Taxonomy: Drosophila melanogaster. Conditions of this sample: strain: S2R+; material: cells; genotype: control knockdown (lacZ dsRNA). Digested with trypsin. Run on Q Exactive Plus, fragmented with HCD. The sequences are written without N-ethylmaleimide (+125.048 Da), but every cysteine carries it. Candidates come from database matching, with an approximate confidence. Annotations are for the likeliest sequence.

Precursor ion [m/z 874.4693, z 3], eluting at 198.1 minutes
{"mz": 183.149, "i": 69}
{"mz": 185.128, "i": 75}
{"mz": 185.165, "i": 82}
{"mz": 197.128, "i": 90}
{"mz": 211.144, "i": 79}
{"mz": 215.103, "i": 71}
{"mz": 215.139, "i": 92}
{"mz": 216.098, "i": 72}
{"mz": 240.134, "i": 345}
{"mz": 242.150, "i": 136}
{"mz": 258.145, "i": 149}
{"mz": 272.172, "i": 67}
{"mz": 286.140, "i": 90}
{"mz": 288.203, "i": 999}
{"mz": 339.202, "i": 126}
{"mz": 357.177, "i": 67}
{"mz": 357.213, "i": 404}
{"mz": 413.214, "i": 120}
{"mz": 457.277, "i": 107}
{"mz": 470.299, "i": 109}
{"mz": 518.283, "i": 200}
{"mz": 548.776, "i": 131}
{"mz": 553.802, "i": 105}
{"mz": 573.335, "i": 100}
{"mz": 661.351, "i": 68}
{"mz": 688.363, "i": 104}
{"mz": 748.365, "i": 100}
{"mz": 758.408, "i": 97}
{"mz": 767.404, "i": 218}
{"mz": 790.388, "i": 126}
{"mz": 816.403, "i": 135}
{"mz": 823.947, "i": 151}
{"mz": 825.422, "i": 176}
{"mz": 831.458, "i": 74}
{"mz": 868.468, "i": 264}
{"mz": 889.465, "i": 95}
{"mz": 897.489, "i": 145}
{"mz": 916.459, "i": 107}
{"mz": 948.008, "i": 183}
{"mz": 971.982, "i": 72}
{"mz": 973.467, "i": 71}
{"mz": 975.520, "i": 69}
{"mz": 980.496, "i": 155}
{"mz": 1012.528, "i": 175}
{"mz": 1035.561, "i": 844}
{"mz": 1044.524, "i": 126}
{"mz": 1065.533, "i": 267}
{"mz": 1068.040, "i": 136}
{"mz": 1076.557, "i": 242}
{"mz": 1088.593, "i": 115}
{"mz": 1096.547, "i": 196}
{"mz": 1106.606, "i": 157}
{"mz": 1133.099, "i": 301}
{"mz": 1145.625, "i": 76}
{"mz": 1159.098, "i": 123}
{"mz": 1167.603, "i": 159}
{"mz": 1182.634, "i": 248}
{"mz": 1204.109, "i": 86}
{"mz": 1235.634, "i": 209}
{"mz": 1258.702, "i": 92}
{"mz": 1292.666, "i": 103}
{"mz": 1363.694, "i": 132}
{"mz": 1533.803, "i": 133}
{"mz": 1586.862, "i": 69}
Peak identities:
288.203 → y2 +LR
573.335 → y5 +LGD
688.363 → y6 +D
825.422 → y7 +H
413.214 → y7^2+
1035.561 → y9 +PI
518.283 → y9^2+
1106.606 → y10 +A
553.802 → y10^2+
1235.634 → y11 +E
1363.694 → y12 +Q
1533.803 → y14 +GL
767.404 → y14^2+
823.947 → y15^2+ +L
897.489 → y16^2+ +F
948.008 → y17^2+ +T
1012.528 → y18^2+ +E
1076.557 → y19^2+ +Q
1133.099 → y20^2+ +L
1182.634 → y21^2+ +V
831.458 → y22^3+ +K
258.145 → b2 +EK
357.213 → b3 +V
470.299 → b4 +L
975.520 → b8
1088.593 → b9 +L
1145.625 → b10 +G
1258.702 → b11 +L
758.408 → b13^2+ +QE
1167.603 → b21^2+
1068.040 → y19-17^2+
240.134 → b2-18
339.202 → b3-18
1159.098 → b21-17^2+
868.468 → precursor-18^3+
183.149 → internal PI-28
211.144 → internal PI
242.150 → internal LQ
286.140 → internal DLG
Suggested sequence: EKVLQETFLGLQEAPIHDLGDLR - 99%
PTMs: none; Chemical formula: C117H189N31O37; Theoretical neutral mass: 2620.3861 Da; Precursor error: +0.0 ppm; Explained intensity: 74%; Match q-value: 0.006; Protein: Transmembrane protein 131 homolog (Tmem131, Q9V7H4); Residues: 33-55; Peptide ends: one end was not made by the enzyme